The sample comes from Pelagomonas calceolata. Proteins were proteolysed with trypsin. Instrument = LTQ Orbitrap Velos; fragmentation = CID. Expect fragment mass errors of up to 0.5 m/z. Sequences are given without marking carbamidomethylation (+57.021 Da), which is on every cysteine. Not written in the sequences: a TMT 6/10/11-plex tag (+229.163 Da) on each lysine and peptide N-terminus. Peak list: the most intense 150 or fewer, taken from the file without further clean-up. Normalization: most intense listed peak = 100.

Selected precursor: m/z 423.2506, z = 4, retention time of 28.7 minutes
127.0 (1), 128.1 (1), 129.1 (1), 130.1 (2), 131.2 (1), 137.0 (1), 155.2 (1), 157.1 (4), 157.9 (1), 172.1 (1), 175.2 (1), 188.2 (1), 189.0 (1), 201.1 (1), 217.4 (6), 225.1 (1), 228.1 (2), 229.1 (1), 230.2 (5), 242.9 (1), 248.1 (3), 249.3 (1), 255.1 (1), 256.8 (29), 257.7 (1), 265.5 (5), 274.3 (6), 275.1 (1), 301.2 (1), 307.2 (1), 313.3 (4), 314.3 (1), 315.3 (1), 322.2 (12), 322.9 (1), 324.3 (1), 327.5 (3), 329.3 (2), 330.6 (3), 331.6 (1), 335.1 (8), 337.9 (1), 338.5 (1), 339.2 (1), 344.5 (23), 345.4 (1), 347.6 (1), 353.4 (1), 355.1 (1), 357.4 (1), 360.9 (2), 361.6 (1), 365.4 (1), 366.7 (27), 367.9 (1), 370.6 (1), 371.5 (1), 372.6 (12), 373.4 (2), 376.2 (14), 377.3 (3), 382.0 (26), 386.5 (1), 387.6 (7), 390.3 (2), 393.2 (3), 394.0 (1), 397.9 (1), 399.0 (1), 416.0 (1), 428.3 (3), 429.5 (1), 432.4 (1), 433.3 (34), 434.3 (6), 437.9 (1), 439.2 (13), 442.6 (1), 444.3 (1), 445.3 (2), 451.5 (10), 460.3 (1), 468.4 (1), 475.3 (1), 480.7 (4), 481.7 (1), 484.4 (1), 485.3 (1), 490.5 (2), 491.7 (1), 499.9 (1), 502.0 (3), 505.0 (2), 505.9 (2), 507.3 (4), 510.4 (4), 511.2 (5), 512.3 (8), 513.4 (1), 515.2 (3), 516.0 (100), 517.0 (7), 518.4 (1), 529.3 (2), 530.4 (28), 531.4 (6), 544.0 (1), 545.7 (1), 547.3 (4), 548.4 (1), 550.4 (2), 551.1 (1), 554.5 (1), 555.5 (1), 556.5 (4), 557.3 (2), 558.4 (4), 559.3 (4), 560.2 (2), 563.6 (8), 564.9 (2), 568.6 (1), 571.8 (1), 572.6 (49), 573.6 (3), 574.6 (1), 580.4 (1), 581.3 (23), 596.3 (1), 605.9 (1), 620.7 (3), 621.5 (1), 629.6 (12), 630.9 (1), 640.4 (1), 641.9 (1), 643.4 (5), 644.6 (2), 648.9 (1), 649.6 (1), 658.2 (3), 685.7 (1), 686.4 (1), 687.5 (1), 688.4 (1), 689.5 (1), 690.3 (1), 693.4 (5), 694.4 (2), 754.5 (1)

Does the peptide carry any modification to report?
No modifications to list.

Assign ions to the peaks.
m/z 376.2: y1 +K
m/z 433.3: y2 +G
m/z 547.3: y3 +N
m/z 329.3: b1 +V
m/z 428.3: b2 +V
m/z 556.5: b3 +Q
m/z 693.4: b4 +H
m/z 451.5: b6²⁺ +HA
m/z 516.0: b7²⁺ +E
m/z 344.5: b7³⁺
m/z 572.6: b8²⁺ +L
m/z 382.0: b8³⁺
m/z 629.6: b9²⁺ +N
m/z 439.2: b10³⁺ +G
m/z 530.4: y3-NH3
m/z 563.6: b8-H2O²⁺
m/z 377.3: y1 13C
m/z 429.5: b2 13C
m/z 434.3: y2 13C
m/z 531.4: y3-NH3 13C
m/z 548.4: y3 13C
m/z 557.3: b3 13C
m/z 694.4: b4 13C

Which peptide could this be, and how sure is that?
VVQHHAELNGK (0.99)

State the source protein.
Aminotransferase class I/classII large domain-containing protein (PCAL00307_LOCUS7466, A0A7S3ZS11), residues 296 to 306 (shared; other genes: 1).